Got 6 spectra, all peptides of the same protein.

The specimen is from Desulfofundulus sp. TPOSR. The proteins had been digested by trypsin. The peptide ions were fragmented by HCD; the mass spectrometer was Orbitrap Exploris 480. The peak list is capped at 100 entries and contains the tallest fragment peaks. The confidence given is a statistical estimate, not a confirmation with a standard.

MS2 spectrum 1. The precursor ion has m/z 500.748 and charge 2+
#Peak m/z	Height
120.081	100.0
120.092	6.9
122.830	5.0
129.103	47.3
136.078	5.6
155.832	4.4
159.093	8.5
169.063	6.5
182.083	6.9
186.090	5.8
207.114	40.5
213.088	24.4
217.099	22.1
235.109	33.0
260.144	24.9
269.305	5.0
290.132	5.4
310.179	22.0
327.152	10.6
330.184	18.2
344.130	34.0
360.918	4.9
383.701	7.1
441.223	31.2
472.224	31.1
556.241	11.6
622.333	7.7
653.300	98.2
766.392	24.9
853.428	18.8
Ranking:
1. FSLPDMKY, 0.99
Explained peaks:
* 120.081 = F immonium
* 653.300 = y5
* 207.114 = a2
* 344.130 = int(PDM)
* 235.109 = b2
* 441.223 = y3
* 472.224 = int(PDMK)
* 260.144 = int(MK)
* 766.392 = y6
* 213.088 = int(PD)
* 217.099 = b2-H2O
* 310.179 = y2
* 853.428 = y7
* 330.184 = b3-H2O
* 556.241 = y4
* 327.152 = y5^2
* 383.701 = y6^2
* 182.083 = y1
* 136.078 = Y immonium

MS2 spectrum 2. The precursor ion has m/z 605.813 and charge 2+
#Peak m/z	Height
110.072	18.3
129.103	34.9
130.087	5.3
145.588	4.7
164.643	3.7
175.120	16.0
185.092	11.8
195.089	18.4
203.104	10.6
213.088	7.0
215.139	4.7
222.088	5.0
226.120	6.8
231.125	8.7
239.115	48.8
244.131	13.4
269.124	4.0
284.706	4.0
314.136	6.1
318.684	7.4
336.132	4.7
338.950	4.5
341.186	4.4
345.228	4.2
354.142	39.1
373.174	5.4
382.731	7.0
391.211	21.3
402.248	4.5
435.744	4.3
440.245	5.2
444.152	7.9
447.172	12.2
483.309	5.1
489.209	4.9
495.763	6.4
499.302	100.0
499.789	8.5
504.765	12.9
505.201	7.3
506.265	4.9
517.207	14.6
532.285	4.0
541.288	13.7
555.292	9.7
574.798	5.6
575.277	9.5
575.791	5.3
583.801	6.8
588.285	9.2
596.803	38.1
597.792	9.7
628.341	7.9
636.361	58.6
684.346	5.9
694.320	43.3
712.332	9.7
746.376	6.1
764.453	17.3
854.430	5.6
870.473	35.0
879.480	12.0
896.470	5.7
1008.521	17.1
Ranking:
1. TTEDKHPGVAR, 0.99
Explained peaks:
* 499.302 = y5
* 636.361 = y6
* 694.320 = b6-H2O
* 596.803 = prec-H2O^2
* 391.211 = int(HPGV)
* 110.072 = H immonium
* 764.453 = y7
* 1008.521 = y9
* 175.120 = y1
* 244.131 = int(DK)
* 504.765 = y9^2
* 447.172 = b4
* 879.480 = y8
* 185.092 = b2-H2O
* 203.104 = b2
* 555.292 = y10^2
* 712.332 = b6
* 575.277 = b5
* 318.684 = y6^2
* 382.731 = y7^2
* 495.763 = y9-H2O^2
* 314.136 = b3-H2O
* 373.174 = int(EDK)
* 440.245 = y8^2
* 402.248 = y4
* 345.228 = y3

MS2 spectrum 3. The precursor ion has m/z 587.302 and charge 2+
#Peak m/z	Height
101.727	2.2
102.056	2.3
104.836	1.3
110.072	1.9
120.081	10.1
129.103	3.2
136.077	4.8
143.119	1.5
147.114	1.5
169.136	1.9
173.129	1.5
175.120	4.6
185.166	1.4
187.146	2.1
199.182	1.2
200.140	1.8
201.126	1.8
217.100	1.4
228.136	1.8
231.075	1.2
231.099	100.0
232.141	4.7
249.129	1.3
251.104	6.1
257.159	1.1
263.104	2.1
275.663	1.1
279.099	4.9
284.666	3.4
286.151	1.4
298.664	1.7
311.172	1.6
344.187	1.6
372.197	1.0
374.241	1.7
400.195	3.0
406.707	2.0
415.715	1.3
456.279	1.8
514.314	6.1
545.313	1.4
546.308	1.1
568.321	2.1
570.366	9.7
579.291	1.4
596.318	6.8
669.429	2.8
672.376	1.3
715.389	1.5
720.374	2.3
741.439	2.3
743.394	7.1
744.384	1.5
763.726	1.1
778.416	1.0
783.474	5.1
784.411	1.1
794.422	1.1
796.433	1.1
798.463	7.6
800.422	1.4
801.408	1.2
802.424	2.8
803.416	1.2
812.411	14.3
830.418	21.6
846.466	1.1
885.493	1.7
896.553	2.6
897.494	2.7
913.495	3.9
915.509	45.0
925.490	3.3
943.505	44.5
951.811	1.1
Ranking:
1. ERNPVFSLPD, 0.98
Explained peaks:
* 231.099 = y2
* 915.509 = a8
* 943.505 = b8
* 830.418 = b7
* 812.411 = b7-H2O
* 120.081 = F immonium
* 743.394 = b6
* 596.318 = b5
* 925.490 = b8-H2O
* 400.195 = b3
* 802.424 = a7
* 102.056 = a1
* 568.321 = a5
* 406.707 = b7-H2O^2
* 201.126 = int(SL)
* 298.664 = b5^2
* 344.187 = y3
* 311.172 = int(NPV)
* 715.389 = a6
* 173.129 = int(SL-CO)
* 579.291 = b5-NH3
* 286.151 = b2
* 415.715 = b7^2
* 372.197 = b6^2

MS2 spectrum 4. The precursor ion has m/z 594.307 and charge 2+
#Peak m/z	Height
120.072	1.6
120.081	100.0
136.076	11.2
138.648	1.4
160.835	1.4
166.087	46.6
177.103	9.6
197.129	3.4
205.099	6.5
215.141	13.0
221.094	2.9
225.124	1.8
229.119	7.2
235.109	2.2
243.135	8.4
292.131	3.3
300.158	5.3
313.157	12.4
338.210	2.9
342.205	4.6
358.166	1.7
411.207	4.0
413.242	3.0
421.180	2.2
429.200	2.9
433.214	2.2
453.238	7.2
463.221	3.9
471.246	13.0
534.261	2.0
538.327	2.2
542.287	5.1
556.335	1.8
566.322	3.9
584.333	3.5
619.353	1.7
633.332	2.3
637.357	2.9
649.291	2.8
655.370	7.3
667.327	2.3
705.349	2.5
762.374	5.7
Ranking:
1. EIIDIAYGFF, 0.99
Explained peaks:
* 120.081 = F immonium
* 166.087 = y1
* 215.141 = a2
* 471.246 = b4
* 313.157 = y2
* 136.076 = Y immonium
* 177.103 = int(GF-CO)
* 243.135 = b2
* 655.370 = b6
* 453.238 = b4-H2O
* 229.119 = int(ID)
* 205.099 = int(GF)
* 300.158 = int(DIA)
* 342.205 = int(IID)
* 566.322 = b5-H2O
* 463.221 = int(DIAY)
* 584.333 = b5
* 292.131 = int(AYG)
* 413.242 = int(IDIA)
* 637.357 = b6-H2O
* 221.094 = int(YG)
* 338.210 = b3-H2O
* 235.109 = int(AY)
* 225.124 = b2-H2O
* 556.335 = a5

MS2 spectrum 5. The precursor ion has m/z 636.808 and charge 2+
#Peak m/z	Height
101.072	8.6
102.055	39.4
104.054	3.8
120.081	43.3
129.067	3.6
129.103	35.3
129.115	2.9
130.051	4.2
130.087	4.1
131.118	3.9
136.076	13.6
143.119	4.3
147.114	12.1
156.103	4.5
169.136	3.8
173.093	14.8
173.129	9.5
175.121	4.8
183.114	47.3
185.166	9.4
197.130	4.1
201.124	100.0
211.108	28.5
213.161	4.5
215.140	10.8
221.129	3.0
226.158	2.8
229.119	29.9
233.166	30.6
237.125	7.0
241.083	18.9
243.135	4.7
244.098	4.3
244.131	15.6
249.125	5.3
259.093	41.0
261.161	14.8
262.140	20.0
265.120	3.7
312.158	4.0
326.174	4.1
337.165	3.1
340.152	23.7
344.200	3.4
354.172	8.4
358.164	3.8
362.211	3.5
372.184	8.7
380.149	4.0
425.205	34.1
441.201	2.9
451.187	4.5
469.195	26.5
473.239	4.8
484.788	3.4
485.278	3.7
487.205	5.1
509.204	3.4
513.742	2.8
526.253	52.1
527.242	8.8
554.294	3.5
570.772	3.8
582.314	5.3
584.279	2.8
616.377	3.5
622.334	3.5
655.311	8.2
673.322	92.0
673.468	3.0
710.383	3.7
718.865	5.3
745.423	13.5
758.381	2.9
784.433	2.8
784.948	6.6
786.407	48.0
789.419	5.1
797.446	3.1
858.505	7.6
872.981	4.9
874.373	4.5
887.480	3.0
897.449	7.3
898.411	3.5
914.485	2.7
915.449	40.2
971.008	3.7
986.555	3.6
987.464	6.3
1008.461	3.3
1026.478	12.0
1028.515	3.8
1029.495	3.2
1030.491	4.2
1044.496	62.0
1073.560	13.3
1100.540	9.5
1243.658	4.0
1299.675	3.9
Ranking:
1. EVEEIFTYDK, 0.99
Explained peaks:
* 201.124 = a2
* 673.322 = y5
* 1044.496 = y8
* 526.253 = y4
* 786.407 = y6
* 120.081 = F immonium
* 259.093 = int(EE)
* 915.449 = y7
* 102.055 = a1
* 129.103 = y1-H2O
* 425.205 = y3
* 233.166 = int(IF-CO)
* 229.119 = b2
* 211.108 = b2-H2O
* 469.195 = b4-H2O
* 340.152 = b3-H2O
* 262.140 = y2
* 241.083 = int(EE-H2O)
* 244.131 = y2-H2O
* 261.161 = int(IF)
* 136.076 = Y immonium
* 147.114 = y1
* 1026.478 = y8-H2O
* 215.140 = int(EI-CO)
* 655.311 = y5-H2O
* 237.125 = int(TY-CO)
* 249.125 = int(FT)
* 487.205 = b4
* 243.135 = int(EI)
* 130.087 = y1-NH3
* 380.149 = int(TYD)
* 358.164 = b3
* 265.120 = int(TY)
* 362.211 = int(IFT)
* 344.200 = int(IFT-H2O)
* 337.165 = y5^2
* 221.129 = int(FT-CO)
* 513.742 = y8-H2O^2

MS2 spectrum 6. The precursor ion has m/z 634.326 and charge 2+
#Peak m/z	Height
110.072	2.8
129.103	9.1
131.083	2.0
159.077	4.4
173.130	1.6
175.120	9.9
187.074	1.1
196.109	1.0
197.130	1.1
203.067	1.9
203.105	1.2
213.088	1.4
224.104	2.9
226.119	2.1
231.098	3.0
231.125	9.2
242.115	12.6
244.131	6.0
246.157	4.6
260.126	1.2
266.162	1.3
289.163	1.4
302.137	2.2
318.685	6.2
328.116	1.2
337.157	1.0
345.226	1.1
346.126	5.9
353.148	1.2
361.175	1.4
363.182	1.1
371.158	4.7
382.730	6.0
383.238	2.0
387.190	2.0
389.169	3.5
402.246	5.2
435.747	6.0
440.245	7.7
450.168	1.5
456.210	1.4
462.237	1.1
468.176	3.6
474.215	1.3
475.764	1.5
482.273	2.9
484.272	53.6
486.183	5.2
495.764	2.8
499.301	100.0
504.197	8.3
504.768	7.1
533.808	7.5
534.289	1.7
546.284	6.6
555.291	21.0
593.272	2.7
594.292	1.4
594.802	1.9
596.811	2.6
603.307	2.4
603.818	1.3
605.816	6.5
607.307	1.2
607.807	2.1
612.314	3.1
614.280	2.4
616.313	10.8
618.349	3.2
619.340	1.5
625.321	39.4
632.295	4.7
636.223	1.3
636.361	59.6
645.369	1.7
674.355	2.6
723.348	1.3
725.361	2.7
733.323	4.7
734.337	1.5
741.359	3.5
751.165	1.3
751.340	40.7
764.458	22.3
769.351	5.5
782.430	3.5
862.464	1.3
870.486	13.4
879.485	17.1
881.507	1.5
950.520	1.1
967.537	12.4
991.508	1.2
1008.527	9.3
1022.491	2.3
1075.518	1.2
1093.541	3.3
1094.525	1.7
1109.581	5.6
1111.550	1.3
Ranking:
1. GTTEDKHPGVAR, 0.99
Explained peaks:
* 499.301 = y5
* 636.361 = y6
* 751.340 = b7-H2O
* 625.321 = prec-H2O^2
* 764.458 = y7
* 555.291 = y10^2
* 879.485 = y8
* 242.115 = b3-H2O
* 175.120 = y1
* 1008.527 = y9
* 504.197 = b5
* 440.245 = y8^2
* 504.768 = y9^2
* 546.284 = y10-H2O^2
* 605.816 = y11^2
* 318.685 = y6^2
* 244.131 = int(DK)
* 382.730 = y7^2
* 346.126 = int(TED)
* 1109.581 = y10
* 769.351 = b7
* 486.183 = b5-H2O
* 402.246 = y4
* 371.158 = b4-H2O
* 632.295 = b6
* 246.157 = y2
* 159.077 = b2
* 389.169 = b4
* 741.359 = a7
* 1093.541 = b11
* 231.098 = int(TE)
* 482.273 = y5-NH3
* 495.764 = y9-H2O^2
* 110.072 = H immonium
* 596.811 = y11-H2O^2
* 614.280 = b6-H2O
* 1022.491 = b10
* 131.083 = a2
* 619.340 = y6-NH3
* 361.175 = a4
* 213.088 = int(TE-H2O)
* 862.464 = y8-NH3
* 266.162 = int(KH)
* 203.105 = int(TT)
* 260.126 = b3
* 991.508 = y9-NH3
* 328.116 = int(TED-H2O)
* 1075.518 = b11-H2O
* 345.226 = y3

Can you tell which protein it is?
sulfate adenylyltransferase (SAMN02745219_03055, A0A1M6L4S9, Desulfofundulus thermosubterraneus).

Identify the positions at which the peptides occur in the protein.
EIIDIAYGFF (40-49), EVEEIFTYDK (113-122), GTTEDKHPGVAR (131-142), TTEDKHPGVAR (132-142), ERNPVFSLPD (408-417), FSLPDMKY (413-420).

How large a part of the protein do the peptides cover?
Coverage = 45/420 residues = 11%.